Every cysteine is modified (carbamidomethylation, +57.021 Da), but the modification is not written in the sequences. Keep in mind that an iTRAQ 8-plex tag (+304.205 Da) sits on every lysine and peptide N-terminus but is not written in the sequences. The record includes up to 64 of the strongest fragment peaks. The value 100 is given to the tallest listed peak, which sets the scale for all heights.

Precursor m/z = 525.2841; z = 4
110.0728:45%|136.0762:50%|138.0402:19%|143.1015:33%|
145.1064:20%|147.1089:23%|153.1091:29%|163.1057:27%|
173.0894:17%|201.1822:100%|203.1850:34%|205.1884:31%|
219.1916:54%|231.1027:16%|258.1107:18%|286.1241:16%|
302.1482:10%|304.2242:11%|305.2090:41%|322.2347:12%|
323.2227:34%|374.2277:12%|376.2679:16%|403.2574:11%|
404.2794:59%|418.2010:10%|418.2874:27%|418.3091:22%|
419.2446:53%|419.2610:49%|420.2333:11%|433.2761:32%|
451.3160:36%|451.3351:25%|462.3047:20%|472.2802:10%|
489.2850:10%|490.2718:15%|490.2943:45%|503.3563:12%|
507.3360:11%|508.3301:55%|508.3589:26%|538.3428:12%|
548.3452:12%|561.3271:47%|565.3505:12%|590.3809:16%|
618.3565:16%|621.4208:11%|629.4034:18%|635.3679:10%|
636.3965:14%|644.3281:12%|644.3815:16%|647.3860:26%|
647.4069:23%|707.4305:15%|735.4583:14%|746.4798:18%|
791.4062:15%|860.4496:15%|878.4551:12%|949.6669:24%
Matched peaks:
y1	451.3160
y2	508.3301
y3	621.4208
y4	735.4583
b1	419.2610
b2	490.2943
b3	561.3271
b5	791.4062
b6	878.4551
b2-18	472.2802
b6-18	860.4496
a2	462.3047
cleaved tag	305.2090
Suggested sequence: NAATESEQVENLGK (0.99)
Modified residues: only the fixed ones | Theoretical neutral mass: 2097.1163 Da | Precursor error: -4.3 ppm | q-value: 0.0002

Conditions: Sample organism: Arachis hypogaea. Conditions of this sample: run type: fraction series; material: shell; extract: high-pH reversed-phase peptide fraction; itraq channels: mixed treatment conditions. Protein digestion was performed with trypsin. Spectra were acquired on TripleTOF 5600.